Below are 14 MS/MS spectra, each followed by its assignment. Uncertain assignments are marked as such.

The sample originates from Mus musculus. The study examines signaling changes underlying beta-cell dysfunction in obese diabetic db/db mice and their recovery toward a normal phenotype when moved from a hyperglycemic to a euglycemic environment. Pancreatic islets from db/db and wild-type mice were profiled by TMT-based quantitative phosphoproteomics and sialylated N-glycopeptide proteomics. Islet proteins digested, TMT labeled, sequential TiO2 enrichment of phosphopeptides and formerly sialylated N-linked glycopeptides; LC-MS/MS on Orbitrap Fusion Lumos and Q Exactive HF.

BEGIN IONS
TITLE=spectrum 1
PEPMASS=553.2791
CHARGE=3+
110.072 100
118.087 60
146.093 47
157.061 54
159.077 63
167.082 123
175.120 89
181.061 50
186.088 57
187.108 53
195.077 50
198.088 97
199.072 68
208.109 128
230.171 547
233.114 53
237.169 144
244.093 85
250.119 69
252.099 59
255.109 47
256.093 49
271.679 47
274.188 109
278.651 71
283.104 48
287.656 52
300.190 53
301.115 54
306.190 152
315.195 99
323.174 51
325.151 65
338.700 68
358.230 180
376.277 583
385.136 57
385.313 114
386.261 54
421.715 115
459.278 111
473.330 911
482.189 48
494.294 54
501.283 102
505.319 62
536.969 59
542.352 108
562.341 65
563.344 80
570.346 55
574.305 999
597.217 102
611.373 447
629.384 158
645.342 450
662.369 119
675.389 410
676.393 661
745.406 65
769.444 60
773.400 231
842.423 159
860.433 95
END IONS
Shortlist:
#1 [+229.1629]-QTDAQSASS[+79.9663]PK[+229.1629]	0.95
Elemental formula: C60[13C]8H115N16[15N]2O27P
Cleavages seen: 8 of 10
From protein: Glutamate receptor-interacting protein 1 (Grip1, Q925T6)
Fragment matches:
mz,ion
376.277,y1
473.330,y2
237.169,y2^2
358.230,b1
459.278,b2
574.305,b3
645.342,b4
773.400,b5
860.433,b6
542.352,y3-H3PO4
271.679,y3-H3PO4^2
629.384,y4-H3PO4
315.195,y4-H3PO4^2
842.423,b6-H2O
745.406,a5
159.077,internal SA
230.171,tag ion

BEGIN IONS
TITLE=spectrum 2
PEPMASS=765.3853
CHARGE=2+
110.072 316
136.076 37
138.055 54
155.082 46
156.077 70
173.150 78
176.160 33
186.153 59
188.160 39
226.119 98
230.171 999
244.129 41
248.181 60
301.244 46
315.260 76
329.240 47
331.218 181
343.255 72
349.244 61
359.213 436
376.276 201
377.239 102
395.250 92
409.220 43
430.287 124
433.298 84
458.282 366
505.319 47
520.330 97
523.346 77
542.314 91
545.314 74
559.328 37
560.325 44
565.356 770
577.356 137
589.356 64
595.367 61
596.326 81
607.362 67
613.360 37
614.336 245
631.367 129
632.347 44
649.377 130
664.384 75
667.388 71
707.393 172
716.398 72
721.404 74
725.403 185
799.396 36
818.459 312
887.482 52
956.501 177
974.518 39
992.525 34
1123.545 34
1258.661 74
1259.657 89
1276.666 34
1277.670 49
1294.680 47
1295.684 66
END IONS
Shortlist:
#1 [+229.1629]-EVSS[+79.9663]PGGSSGK[+229.1629]	0.99
Elemental formula: C55[13C]8H107N14[15N]2O25P
Cleavages seen: 10 of 10
From protein: 5'-AMP-activated protein kinase subunit gamma-2 (Prkag2, Q91WG5)
Fragment matches:
mz,ion
376.276,y1
433.298,y2
520.330,y3
607.362,y4
664.384,y5
721.404,y6
818.459,y7
359.213,b1
458.282,b2
545.314,b3
589.356,y4-H2O
887.482,y8-H3PO4
974.518,y9-H3PO4
614.336,b4-H3PO4
331.218,a1
430.287,a2
716.398,p-H3PO4^2
230.171,tag ion

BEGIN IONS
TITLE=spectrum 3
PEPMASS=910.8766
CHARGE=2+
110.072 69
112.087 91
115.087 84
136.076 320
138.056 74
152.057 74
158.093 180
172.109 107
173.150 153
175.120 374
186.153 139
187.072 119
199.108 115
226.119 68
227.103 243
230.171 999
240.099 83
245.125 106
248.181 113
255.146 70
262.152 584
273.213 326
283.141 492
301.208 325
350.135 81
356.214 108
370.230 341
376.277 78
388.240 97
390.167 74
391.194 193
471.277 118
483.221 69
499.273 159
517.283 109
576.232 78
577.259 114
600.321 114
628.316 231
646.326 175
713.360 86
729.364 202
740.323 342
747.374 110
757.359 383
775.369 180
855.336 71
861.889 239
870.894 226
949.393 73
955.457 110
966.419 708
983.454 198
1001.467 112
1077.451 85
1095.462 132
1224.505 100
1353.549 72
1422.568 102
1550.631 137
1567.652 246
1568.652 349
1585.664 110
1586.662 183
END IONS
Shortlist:
#1 [+229.1629]-AS[+79.9663]EEEPEYGEESR	0.99
Elemental formula: C69[13C]4H111N17[15N]O34P
Cleavages seen: 10 of 12
From protein: Secretogranin-1 (Chgb, P16014)
Fragment matches:
mz,ion
175.120,y1
262.152,y2
391.194,y3
577.259,y5
740.323,y6
966.419,y8
1095.462,y9
1224.505,y10
1353.549,y11
301.208,b1
855.336,b5
158.093,y1-NH3
245.125,y2-NH3
949.393,y8-NH3
1077.451,y9-H2O
1422.568,y12-H3PO4
370.230,b2-H3PO4
499.273,b3-H3PO4
628.316,b4-H3PO4
757.359,b5-H3PO4
983.454,b7-H3PO4
273.213,a1
861.889,p-H3PO4^2
187.072,internal GE
199.108,internal EP-CO
227.103,internal EP
350.135,internal EYG
390.167,internal PEY
576.232,internal PEYGE
112.087,Imm-R-NH3
136.076,Imm-Y
230.171,tag ion

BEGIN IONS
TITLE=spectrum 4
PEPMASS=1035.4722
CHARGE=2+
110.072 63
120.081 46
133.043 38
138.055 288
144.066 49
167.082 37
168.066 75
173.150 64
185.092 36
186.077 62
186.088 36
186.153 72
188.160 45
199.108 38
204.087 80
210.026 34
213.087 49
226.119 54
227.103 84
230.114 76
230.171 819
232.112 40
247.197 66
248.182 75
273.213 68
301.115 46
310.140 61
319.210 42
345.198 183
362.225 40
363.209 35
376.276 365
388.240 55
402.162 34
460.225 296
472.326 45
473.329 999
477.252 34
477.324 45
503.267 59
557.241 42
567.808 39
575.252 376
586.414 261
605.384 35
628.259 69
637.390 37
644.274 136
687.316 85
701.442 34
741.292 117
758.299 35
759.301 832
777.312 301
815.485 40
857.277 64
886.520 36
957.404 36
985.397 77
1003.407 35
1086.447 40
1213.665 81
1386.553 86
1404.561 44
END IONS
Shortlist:
#1 [+229.1629]-DDDS[+79.9663]DPETANDLPK[+229.1629]	0.95
Elemental formula: C77[13C]8H135N18[15N]2O37P
Cleavages seen: 10 of 13
From protein: Zinc finger protein 639 (Znf639, Q99KZ6)
Fragment matches:
mz,ion
376.276,y1
473.329,y2
586.414,y3
701.442,y4
815.485,y5
886.520,y6
1213.665,y9
345.198,b1
460.225,b2
575.252,b3
857.277,b5
557.241,b3-H2O
644.274,b4-H3PO4
759.301,b5-H3PO4
985.397,b7-H3PO4
1086.447,b8-H3PO4
1386.553,b11-H3PO4
185.092,internal DP-CO
186.088,internal AN
199.108,internal PE-CO
213.087,internal DP
227.103,internal PE
301.115,internal AND
402.162,internal TAND
628.259,internal PETAND
230.171,tag ion

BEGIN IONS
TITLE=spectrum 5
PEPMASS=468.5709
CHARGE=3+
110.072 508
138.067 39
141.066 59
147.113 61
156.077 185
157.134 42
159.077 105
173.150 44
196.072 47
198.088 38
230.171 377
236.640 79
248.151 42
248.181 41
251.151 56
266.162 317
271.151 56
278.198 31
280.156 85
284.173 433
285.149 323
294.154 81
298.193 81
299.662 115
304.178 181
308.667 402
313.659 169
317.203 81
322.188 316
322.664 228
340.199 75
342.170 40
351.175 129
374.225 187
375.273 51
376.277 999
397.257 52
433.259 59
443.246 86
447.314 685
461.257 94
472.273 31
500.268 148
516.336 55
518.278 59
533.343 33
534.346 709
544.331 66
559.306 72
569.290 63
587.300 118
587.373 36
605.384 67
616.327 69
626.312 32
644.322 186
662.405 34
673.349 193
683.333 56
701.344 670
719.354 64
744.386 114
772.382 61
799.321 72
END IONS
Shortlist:
#1 [+229.1629]-SGSGS[+79.9663]GGASAK[+229.1629]	0.95
Elemental formula: C48[13C]8H97N14[15N]2O23P
Cleavages seen: 9 of 10
From protein: Serine/threonine-protein kinase WNK1 (Wnk1, P83741)
Fragment matches:
mz,ion
376.277,y1
447.314,y2
534.346,y3
605.384,y4
662.405,y5
317.203,b1
374.225,b2
461.257,b3
518.278,b4
799.321,b7
516.336,y3-H2O
587.373,y4-H2O
443.246,b3-H2O
500.268,b4-H2O
587.300,b5-H3PO4
644.322,b6-H3PO4
701.344,b7-H3PO4
772.382,b8-H3PO4
433.259,a3
141.066,internal AS-H2O
159.077,internal AS
230.171,tag ion

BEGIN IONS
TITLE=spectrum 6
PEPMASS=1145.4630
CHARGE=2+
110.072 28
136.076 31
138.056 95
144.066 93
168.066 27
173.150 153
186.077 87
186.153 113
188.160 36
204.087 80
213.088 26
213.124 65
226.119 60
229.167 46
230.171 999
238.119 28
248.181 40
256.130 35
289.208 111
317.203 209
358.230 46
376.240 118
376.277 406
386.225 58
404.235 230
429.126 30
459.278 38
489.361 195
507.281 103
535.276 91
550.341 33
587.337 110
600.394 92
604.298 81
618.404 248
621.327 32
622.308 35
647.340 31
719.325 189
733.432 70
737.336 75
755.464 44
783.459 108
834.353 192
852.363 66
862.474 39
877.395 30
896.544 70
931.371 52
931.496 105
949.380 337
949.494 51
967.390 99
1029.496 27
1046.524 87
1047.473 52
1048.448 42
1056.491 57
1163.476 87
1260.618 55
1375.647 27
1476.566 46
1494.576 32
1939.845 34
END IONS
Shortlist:
#1 [+229.1629]-SSMS[+79.9663]DDDVDS[+79.9663]EDELK[+229.1629]	0.99
Elemental formula: C80[13C]8H144N18[15N]2O44P2S
Cleavages seen: 8 of 14
From protein: Nucleolar protein 8 (Nol8, Q3UHX0)
Fragment matches:
mz,ion
376.277,y1
489.361,y2
618.404,y3
733.432,y4
862.474,y5
317.203,b1
404.235,b2
535.276,b3
600.394,y3-H2O
931.496,y6-H3PO4
1046.524,y7-H3PO4
1260.618,y9-H3PO4
1375.647,y10-H3PO4
386.225,b2-H2O
604.298,b4-H3PO4
719.325,b5-H3PO4
834.353,b6-H3PO4
949.380,b7-H3PO4
1048.448,b8-H3PO4
1163.476,b9-H3PO4
289.208,a1
376.240,a2
507.281,a3
230.171,tag ion

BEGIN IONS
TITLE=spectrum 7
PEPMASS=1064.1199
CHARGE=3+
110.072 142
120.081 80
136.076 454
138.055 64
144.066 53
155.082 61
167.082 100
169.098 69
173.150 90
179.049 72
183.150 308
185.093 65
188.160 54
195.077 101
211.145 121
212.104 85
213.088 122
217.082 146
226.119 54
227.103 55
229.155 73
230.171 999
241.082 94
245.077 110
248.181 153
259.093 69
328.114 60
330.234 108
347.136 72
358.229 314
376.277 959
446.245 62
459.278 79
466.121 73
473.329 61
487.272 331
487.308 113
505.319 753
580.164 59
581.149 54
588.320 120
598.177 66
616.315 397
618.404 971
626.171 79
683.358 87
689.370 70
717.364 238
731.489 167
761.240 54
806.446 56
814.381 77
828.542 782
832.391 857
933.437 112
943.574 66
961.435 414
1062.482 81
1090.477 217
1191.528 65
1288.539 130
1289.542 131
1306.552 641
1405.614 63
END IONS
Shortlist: not identified

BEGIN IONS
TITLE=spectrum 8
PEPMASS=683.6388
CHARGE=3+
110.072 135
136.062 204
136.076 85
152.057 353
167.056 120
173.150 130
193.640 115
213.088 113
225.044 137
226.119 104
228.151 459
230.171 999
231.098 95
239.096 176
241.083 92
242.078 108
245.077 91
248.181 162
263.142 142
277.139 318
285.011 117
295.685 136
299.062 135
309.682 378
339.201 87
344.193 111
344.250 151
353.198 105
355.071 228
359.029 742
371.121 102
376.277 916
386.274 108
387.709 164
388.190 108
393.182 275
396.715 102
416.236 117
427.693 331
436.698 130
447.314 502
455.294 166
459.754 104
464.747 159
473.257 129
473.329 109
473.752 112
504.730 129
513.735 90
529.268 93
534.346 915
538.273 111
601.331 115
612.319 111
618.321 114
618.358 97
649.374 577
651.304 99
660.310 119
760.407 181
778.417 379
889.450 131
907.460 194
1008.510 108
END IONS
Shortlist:
#1 [+229.1629]-RS[+79.9663]YS[+79.9663]SATEEDSAK[+229.1629]	0.55
#2 [+229.1629]-RS[+79.9663]YSS[+79.9663]ATEEDSAK[+229.1629]	0.40
The peaks do not settle the modification site.
From protein: Protein SREK1IP1 (Srek1ip1, Q4V9W2)
Fragment matches (first sequence):
mz,ion
376.277,y1
447.314,y2
534.346,y3
649.374,y4
778.417,y5
907.460,y6
1008.510,y7
386.274,b1
193.640,b1^2
277.139,b2^2
760.407,y5-H2O
889.450,y6-H2O
455.294,b2-H3PO4
228.151,b2-H3PO4^2
618.358,b3-H3PO4
309.682,b3-H3PO4^2
393.182,b4-H3PO4^2
436.698,b5-H3PO4^2
213.088,internal TE-H2O
231.098,internal TE
245.077,internal ED
136.076,Imm-Y
230.171,tag ion

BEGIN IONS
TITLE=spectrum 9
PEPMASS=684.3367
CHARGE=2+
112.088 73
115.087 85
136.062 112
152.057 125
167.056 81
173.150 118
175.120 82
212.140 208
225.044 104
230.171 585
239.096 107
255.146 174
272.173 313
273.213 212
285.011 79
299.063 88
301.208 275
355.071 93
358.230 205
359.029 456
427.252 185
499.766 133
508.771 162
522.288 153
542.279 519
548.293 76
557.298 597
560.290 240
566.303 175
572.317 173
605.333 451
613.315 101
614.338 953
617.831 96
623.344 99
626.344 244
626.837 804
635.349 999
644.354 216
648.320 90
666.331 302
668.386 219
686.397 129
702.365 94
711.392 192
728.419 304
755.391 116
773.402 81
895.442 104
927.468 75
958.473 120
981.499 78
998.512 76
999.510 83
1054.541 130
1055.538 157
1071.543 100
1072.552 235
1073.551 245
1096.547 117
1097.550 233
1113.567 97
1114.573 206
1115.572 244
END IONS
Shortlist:
#1 [+229.1629]-AGS[+79.9663]DAAASRPR	0.90
#2 [+229.1629]-AGSDAAAS[+79.9663]RPR	0.05
The peaks do not settle the modification site.
Elemental formula: C49[13C]4H92N18[15N]O21P
Cleavages seen: 5 of 10
From protein: Large ribosomal subunit protein eL6 (Rpl6, P47911)
Fragment matches (first sequence):
mz,ion
175.120,y1
272.173,y2
728.419,y7
301.208,b1
358.230,b2
255.146,y2-NH3
711.392,y7-NH3
427.252,b3-H3PO4
542.279,b4-H3PO4
613.315,b5-H3PO4
755.391,b7-H3PO4
499.766,b9-H3PO4^2
548.293,b10-H3PO4^2
273.213,a1
635.349,p-H3PO4^2
112.088,Imm-R-NH3
230.171,tag ion

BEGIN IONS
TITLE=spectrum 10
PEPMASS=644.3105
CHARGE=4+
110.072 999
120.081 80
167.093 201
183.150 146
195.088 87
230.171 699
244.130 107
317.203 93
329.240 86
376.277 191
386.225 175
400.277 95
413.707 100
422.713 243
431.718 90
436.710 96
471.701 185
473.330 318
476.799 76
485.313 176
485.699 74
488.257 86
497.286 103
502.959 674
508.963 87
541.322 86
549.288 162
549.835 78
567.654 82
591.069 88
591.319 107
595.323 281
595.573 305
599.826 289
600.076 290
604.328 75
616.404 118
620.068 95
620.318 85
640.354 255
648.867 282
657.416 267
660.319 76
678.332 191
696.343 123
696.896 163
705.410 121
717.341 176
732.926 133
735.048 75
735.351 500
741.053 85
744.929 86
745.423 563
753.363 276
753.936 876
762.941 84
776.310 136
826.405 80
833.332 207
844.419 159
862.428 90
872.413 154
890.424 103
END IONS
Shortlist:
#1 [+229.1629]-SS[+79.9663]YEGHPLS[+79.9663]EERRPSPK[+229.1629]	0.80
#2 [+229.1629]-S[+79.9663]SYEGHPLS[+79.9663]EERRPSPK[+229.1629]	0.10
#3 [+229.1629]-SS[+79.9663]YEGHPLSEERRPS[+79.9663]PK[+229.1629]	0.10
The peaks do not settle the modification site.
From protein: Secretogranin-1 (Chgb, P16014)
Fragment matches (first sequence):
mz,ion
376.277,y1
473.330,y2
657.416,y4
485.313,y6^2
549.835,y7^2
317.203,b1
776.310,b4
833.332,b5
485.699,b6^2
476.799,y6-NH3^2
541.322,y7-NH3^2
648.867,y9-H3PO4^2
705.410,y10-H3PO4^2
753.936,y11-H3PO4^2
386.225,b2-H3PO4
549.288,b3-H3PO4
678.332,b4-H3PO4
735.351,b5-H3PO4
872.413,b6-H3PO4
436.710,b6-H3PO4^2
167.093,internal GH-CO
195.088,internal GH
110.072,Imm-H
230.171,tag ion

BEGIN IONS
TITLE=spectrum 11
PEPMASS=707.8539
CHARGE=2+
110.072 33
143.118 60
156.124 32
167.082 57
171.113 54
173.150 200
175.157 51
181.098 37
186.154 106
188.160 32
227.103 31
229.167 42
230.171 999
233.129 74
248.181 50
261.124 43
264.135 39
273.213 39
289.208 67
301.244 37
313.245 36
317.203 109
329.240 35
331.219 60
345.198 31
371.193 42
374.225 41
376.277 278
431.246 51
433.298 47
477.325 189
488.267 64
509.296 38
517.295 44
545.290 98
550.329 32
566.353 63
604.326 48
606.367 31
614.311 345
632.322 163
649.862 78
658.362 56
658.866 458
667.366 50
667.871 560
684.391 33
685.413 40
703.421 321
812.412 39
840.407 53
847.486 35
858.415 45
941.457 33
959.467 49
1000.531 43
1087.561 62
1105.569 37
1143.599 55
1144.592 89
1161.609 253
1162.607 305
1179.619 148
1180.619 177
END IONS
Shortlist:
#1 [+229.1629]-SGGGGS[+79.9663]PETK[+229.1629]	0.99
Elemental formula: C50[13C]8H98N13[15N]2O23P
Cleavages seen: 9 of 9
From protein: Xylosyltransferase 1 (Xylt1, Q811B1)
Fragment matches:
mz,ion
376.277,y1
477.325,y2
606.367,y3
703.421,y4
317.203,b1
374.225,b2
431.246,b3
488.267,b4
545.290,b5
685.413,y4-H2O
1000.531,y9-H3PO4
614.311,b6-H3PO4
840.407,b8-H3PO4
941.457,b9-H3PO4
289.208,a1
517.295,a5
658.866,p-H3PO4^2
230.171,tag ion

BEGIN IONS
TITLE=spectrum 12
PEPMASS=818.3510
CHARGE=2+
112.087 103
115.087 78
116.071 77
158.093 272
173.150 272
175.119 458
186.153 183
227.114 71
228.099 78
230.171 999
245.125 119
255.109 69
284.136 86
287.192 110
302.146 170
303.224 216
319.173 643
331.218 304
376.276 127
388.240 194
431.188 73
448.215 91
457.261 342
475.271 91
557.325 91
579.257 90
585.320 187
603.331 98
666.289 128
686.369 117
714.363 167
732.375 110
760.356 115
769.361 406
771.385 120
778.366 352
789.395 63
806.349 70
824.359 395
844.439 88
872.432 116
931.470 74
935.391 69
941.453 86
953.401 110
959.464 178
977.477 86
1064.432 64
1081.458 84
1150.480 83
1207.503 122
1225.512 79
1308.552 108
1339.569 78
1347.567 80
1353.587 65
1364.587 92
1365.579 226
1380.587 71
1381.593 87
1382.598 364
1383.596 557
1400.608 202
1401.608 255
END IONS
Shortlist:
#1 [+229.1629]-TGS[+79.9663]QEGTSMEGSR	0.95
Elemental formula: C57[13C]4H104N18[15N]O29PS
Cleavages seen: 10 of 12
From protein: Protein HID1 (Hid1, Q8R1F6)
Fragment matches:
mz,ion
175.119,y1
319.173,y3
448.215,y4
579.257,y5
666.289,y6
824.359,y8
953.401,y9
1081.458,y10
331.218,b1
388.240,b2
158.093,y1-NH3
245.125,y2-NH3
302.146,y3-NH3
431.188,y4-NH3
806.349,y8-H2O
935.391,y9-H2O
1064.432,y10-NH3
1150.480,y11-H3PO4
1207.503,y12-H3PO4
457.261,b3-H3PO4
585.320,b4-H3PO4
714.363,b5-H3PO4
771.385,b6-H3PO4
872.432,b7-H3PO4
959.464,b8-H3PO4
303.224,a1
769.361,p-H3PO4^2
112.087,Imm-R-NH3
230.171,tag ion

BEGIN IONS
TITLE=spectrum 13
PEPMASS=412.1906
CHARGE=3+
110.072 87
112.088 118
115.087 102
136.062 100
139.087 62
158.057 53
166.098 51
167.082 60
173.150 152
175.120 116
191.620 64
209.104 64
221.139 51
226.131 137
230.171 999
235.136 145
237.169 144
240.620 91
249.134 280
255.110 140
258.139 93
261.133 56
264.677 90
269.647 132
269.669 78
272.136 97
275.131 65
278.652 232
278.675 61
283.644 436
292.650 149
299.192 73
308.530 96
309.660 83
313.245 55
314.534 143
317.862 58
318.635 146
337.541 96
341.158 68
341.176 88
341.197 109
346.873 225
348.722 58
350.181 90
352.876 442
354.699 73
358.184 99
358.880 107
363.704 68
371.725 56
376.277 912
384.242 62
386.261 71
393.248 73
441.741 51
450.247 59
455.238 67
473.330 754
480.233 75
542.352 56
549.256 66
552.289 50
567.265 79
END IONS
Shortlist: not identified

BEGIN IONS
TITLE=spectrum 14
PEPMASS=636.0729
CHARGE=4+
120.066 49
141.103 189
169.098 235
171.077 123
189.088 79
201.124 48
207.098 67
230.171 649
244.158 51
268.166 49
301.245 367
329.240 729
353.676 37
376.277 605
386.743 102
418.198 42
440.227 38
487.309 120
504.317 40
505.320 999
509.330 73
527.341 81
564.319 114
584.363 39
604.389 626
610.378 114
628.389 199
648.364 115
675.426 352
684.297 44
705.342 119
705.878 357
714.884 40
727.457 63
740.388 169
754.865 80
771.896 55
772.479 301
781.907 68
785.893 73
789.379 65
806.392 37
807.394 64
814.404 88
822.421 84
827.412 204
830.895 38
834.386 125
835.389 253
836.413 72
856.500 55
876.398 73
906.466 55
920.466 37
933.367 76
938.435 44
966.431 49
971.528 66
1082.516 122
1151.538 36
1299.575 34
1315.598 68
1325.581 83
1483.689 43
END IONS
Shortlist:
#1 [+229.1629]-VPTTVEDRVS[+79.9663]DC[+57.0215]TPAVEK[+229.1629]	0.98
Elemental formula: C99[13C]8H180N25[15N]2O39PS
Cleavages seen: 13 of 17
From protein: Golgi reassembly-stacking protein 2 (Gorasp2, Q99JX3)
Fragment matches:
mz,ion
376.277,y1
505.320,y2
604.389,y3
675.426,y4
772.479,y5
386.743,y5^2
329.240,b1
527.341,b3
628.389,b4
727.457,b5
856.500,b6
971.528,b7
564.319,b8^2
754.865,b11^2
487.309,y2-H2O
244.158,y2-H2O^2
834.386,y12-H2O^2
509.330,b3-H2O
610.378,b4-H2O
648.364,b10-H3PO4^2
705.878,b11-H3PO4^2
836.413,b13-H3PO4^2
876.398,b13-H2O^2
920.466,b15-H3PO4^2
301.245,a1
141.103,internal PA-CO
169.098,internal PA
201.124,internal TV
268.166,internal PAV
230.171,tag ion